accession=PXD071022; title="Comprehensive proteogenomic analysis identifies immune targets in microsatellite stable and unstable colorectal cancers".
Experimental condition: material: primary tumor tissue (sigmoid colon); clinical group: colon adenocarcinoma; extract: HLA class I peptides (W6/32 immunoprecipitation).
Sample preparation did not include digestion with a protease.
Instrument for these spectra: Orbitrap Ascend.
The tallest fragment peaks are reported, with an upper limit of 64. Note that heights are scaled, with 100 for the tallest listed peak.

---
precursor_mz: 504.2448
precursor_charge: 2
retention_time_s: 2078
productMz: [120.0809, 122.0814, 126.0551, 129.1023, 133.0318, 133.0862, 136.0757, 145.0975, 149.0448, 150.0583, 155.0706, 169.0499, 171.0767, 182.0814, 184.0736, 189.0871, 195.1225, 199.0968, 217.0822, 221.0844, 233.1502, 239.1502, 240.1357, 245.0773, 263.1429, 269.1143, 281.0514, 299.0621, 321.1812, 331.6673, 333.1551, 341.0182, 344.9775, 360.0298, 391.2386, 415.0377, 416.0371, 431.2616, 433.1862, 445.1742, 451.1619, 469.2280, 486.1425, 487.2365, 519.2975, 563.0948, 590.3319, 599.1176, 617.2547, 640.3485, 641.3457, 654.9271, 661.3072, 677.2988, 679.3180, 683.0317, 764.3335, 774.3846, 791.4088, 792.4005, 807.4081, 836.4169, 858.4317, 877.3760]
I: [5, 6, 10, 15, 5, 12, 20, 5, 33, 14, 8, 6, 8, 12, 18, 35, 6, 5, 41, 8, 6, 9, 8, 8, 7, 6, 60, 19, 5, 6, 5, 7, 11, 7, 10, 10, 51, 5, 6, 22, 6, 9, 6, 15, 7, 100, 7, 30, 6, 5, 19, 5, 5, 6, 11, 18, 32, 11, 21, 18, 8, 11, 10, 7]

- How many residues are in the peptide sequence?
  A total of 9 residues.

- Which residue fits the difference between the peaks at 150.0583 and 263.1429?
  The peaks are 113.0846 apart, matching leucine or isoleucine (L/I) with residue mass 113.0841.

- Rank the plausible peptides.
  #1 SENSAQKLM	confident

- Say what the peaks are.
  * 150.0583 = y1
* 189.0871 = a2
* 217.0822 = b2
* 263.1429 = y2
* 391.2386 = y3
* 519.2975 = y4
* 590.3319 = y5
* 617.2547 = b6
* 774.3846 = y7-NH3
* 791.4088 = y7
* 858.4317 = b8

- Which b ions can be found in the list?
  b2, b6 and b8.

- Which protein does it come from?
  Queuosine 5'-phosphate N-glycosylase/hydrolase (QNG1, Q5T6V5), residues 174 to 182.

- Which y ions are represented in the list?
  y1, y2, y3, y4, y5 and y7.

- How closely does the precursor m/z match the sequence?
  Referenced to the computed m/z of 504.2449, the error is -0.3 ppm.